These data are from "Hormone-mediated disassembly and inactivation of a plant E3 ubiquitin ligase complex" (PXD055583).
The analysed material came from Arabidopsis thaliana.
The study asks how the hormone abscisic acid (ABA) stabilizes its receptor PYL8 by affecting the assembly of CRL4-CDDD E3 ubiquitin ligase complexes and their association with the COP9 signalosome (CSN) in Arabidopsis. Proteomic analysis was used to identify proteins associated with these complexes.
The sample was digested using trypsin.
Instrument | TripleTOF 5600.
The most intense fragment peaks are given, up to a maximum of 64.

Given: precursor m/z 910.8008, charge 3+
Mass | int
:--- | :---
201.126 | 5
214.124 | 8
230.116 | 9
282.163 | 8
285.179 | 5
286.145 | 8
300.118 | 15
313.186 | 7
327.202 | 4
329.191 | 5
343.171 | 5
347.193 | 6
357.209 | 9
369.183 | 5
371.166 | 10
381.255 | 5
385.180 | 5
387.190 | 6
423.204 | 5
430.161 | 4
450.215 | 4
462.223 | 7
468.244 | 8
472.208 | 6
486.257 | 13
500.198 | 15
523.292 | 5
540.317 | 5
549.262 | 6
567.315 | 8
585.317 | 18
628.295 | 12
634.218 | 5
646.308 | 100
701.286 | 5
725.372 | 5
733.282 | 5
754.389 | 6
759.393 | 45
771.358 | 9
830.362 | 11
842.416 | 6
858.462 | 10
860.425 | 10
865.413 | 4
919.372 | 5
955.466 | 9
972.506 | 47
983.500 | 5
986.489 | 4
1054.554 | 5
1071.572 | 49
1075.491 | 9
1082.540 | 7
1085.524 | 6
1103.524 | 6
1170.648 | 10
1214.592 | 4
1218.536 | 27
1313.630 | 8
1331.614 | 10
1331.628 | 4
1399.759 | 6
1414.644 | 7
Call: VTVGEVGM[Oxidation]ANEDITQVVNVIPSDAEK [secure, 99%]
Mods: oxidation on M8; Chemical formula: C115H192N30O44S; Backbone bonds with an ion: 17 of 25; Measured neutral mass: 2729.381 Da; Order taken from the database: V1-T2, V3-G4, G7-A9, N10-E11, T14-Q15, A24-K26
Explained peaks:
201.13	b2
230.12	int. TQ
313.19	int. VVN
327.20	int. QVV
347.19	y3
357.21	b4
387.19	int. TVGE
430.16	int. ANED
462.22	y4
468.24	b5-H2O
472.21	int. NEDI
486.26	b5
500.20	int. PSDAE
549.26	y5
567.32	b6-H2O
585.32	b6
628.30	y6-H2O
646.31	y6
759.39	y7
771.36	b8-H2O
842.42	b9-H2O
858.46	y8
860.43	b9
955.47	y9-NH3
972.51	y9
1054.55	y10-NH3
1071.57	y10
1103.52	b11
1170.65	y11
1218.54	b12
1313.63	b13-H2O
1331.61	b13
1399.76	y13
1414.64	b14-H2O